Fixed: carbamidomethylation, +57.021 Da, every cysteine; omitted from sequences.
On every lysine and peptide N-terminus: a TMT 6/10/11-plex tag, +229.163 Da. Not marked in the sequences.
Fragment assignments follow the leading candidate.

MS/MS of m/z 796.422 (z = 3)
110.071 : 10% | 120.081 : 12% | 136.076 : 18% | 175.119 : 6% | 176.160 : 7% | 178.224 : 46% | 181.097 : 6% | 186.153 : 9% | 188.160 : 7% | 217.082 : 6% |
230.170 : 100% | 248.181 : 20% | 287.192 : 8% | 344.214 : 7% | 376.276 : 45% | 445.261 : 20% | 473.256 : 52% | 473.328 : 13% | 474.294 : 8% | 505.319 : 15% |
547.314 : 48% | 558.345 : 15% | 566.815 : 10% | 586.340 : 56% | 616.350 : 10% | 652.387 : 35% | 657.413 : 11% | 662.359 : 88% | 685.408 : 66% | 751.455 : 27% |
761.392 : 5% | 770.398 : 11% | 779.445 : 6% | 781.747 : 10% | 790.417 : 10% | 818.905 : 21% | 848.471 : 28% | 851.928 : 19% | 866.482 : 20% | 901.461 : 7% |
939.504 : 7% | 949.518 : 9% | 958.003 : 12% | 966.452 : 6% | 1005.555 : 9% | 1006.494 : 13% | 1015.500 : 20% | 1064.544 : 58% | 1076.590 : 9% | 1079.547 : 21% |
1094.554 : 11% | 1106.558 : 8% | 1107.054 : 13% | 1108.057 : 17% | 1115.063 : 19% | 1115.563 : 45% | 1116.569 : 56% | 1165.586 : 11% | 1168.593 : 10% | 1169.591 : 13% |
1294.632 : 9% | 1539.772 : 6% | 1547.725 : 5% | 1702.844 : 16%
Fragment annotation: y1 +K = 376.276; y2 +E = 505.319; y3 +F = 652.387; y4 +V = 751.455; y5 +D = 866.482; y7²⁺ +AR = 547.314; y9²⁺ +TE = 662.359; y11 +TD = 1539.772; y11²⁺ = 770.398; y12 +Y = 1702.844; y12²⁺ = 851.928; y13²⁺ +V = 901.461; y14²⁺ +L = 958.003; b1 +G = 287.192; b2 +G = 344.214; b3 +E = 473.256; b4 +L = 586.340; b5 +V = 685.408; b6 +Y = 848.471; b7 +T = 949.518; b8 +D = 1064.544; b9 +T = 1165.586; b10 +E = 1294.632; b12²⁺ +AR = 761.392; b13²⁺ +D = 818.905; b16²⁺ +VFE = 1006.494; y6-NH3 = 1005.555; y7-NH3 = 1076.590; a3 = 445.261; a4 = 558.345; a5 = 657.413; prec-H2O³⁺ = 790.417; internal TD = 217.082; immonium F = 120.081; immonium Y = 136.076; intact tag = 230.170
Putative peptide: GGELVYTDTEARDVFEK (prob. 99%)
Elemental formula: C100[13C]8H169N23[15N]2O35
Backbone bonds with an ion: 15 of 16
From protein: Plectin (Plec, Q9QXS1)
Protein positions: 3035-3051
Protein's organism: Mus musculus
Observed mass: 2386.244 Da

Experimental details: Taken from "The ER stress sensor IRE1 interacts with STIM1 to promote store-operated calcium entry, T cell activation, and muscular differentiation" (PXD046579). Sample from Mus musculus. Conditions of this sample: strain: mouse embryonic fibroblasts; material: cells; medium: 25 mM glucose medium; extract: Fe-NTA phosphopeptide enrichment; mixed genotypes: IRE1 knockout and IRE1 knockout with IRE1-HA re-expression. The proteins underwent trypsin digestion. Acquired on Orbitrap Fusion Lumos with HCD.